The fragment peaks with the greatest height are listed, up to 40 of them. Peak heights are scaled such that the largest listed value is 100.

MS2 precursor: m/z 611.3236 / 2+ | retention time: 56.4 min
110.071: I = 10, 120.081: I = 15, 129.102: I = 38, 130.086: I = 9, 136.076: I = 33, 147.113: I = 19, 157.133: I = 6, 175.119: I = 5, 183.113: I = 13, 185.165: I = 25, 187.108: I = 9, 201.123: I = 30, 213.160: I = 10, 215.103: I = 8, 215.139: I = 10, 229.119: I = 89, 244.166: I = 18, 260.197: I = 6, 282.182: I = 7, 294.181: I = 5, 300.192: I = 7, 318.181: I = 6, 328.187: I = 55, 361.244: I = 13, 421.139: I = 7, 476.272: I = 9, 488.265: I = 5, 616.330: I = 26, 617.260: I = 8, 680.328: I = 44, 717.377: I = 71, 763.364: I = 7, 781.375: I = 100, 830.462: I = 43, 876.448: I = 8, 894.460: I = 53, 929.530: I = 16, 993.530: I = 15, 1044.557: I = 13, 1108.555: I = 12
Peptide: LDVLTGM(ox)DTLK
Reliability: 99%
Modified residues: oxidation on M7
Elemental formula: C52H92N12O19S
Mass error: +0.3 ppm
Matched intensity: 86%
Bonds covered: 9 of 10
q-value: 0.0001
Protein match: Adenylosuccinate synthetase (purA, A0A857DMI8)
Location: 331-341
Protein's organism: Dehalobacter restrictus
Measured neutral mass: 1220.633 Da
Interpreted peaks:
110.071: I = 10 "n/a", 120.081: I = 15 "n/a", 129.102: I = 38 "y(1)-H2O+", 130.086: I = 9 "y(1)-NH3+", 136.076: I = 33 "n/a", 147.113: I = 19 "y(1)+", 157.133: I = 6 "n/a", 175.119: I = 5 "n/a", 183.113: I = 13 "n/a", 185.165: I = 25 "int VL-CO", 187.108: I = 9 "int DV-CO", 201.123: I = 30 "a(2)+", 213.160: I = 10 "int VL", 215.103: I = 8 "int DV", 215.139: I = 10 "int LT", 229.119: I = 89 "b(2)+", 244.166: I = 18 "n/a", 260.197: I = 6 "y(2)+", 282.182: I = 7 "n/a", 294.181: I = 5 "n/a", 300.192: I = 7 "a(3)+", 318.181: I = 6 "n/a", 328.187: I = 55 "b(3)+", 361.244: I = 13 "y(3)+", 421.139: I = 7 "int TGM(ox)D", 476.272: I = 9 "y(4)+", 488.265: I = 5 "y(9)-H2O++", 616.330: I = 26 "y(6)-CH4SO+", 617.260: I = 8 "n/a", 680.328: I = 44 "y(6)+", 717.377: I = 71 "y(7)-CH4SO+", 763.364: I = 7 "y(7)-H2O+", 781.375: I = 100 "y(7)+", 830.462: I = 43 "y(8)-CH4SO+", 876.448: I = 8 "y(8)-H2O+", 894.460: I = 53 "y(8)+", 929.530: I = 16 "y(9)-CH4SO+", 993.530: I = 15 "y(9)+", 1044.557: I = 13 "y(10)-CH4SO+", 1108.555: I = 12 "y(10)+"

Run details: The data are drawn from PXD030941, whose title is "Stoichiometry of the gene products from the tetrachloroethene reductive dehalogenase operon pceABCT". Organism: Dehalobacter restrictus. Enzyme used for proteolysis: trypsin. Note that the data were acquired on Orbitrap Exploris 480 with HCD fragmentation.